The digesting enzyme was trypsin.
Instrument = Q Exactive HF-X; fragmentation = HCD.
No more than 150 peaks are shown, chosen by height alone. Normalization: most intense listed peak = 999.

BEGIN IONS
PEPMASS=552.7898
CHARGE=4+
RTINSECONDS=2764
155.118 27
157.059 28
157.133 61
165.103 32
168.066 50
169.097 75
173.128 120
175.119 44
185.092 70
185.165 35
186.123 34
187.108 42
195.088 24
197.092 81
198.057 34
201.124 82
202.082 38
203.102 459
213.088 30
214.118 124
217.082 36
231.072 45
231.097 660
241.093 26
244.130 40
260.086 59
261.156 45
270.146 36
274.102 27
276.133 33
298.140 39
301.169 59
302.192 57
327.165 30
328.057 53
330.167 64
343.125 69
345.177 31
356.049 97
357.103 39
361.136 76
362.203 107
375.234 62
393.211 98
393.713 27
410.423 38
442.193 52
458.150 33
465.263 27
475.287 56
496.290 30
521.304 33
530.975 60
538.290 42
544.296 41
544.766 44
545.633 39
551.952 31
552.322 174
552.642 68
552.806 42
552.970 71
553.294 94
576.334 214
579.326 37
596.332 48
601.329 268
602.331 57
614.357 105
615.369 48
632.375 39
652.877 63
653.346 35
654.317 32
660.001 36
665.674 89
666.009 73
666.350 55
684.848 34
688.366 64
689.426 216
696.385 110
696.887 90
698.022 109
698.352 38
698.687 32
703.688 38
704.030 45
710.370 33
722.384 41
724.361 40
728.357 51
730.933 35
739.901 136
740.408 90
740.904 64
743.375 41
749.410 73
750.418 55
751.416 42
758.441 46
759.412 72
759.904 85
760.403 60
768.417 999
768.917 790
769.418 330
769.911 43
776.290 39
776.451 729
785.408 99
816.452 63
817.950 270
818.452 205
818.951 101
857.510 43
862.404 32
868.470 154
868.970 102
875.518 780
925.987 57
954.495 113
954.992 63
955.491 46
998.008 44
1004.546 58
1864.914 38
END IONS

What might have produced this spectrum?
{"VNSGDTVGSSLLRHPSPELSR": "99%"}

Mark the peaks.
y14++ at 768.417, y14++ iso1 at 768.917, y14++ iso2 at 769.418, y15++ at 817.950, y5+ at 601.329, y15++ iso1 at 818.452, y16++ at 868.470, y13++ at 739.901, b2+ at 214.118, y18++ at 954.495, y12++ at 696.385, y16++ iso1 at 868.970, y15++ iso2 at 818.951, y7+ at 785.408, y7++ at 393.211, y12++ iso1 at 696.887, y13++ iso1 at 740.408, y19+++ at 665.674, y14-NH3++ at 759.904, b2-NH3+ at 197.092, internal SGDT at 361.136, y19+++ iso1 at 666.009, y14-H2O++ at 759.412, y13++ iso2 at 740.904, y6+ at 688.366, y18++ iso1 at 954.992, y11++ at 652.877, y3+ at 375.234, y14-NH3++ iso1 at 760.403, internal SGD at 260.086, y5++ at 301.169, y17++ at 925.987, y5+ iso1 at 602.331, y19+++ iso2 at 666.350, y10++ at 596.332, y18++ iso2 at 955.491, y19++ at 998.008, y1+ at 175.119, y4-NH3++ at 244.130, y15+++ at 545.633, y20+++ at 703.688, y16+++ at 579.326, a2+ at 186.123, internal TVGS at 345.177, internal GDT at 274.102, y7++ iso1 at 393.713
Probably co-isolated: TEVSLTLTNK/2 at m/z 553.31, with b2+ at 231.097, y2+ at 261.156, b3+ at 330.167, y3+ at 362.203, y4+ at 475.287, y5+ at 576.334, y7+ at 776.451, y8+ at 875.518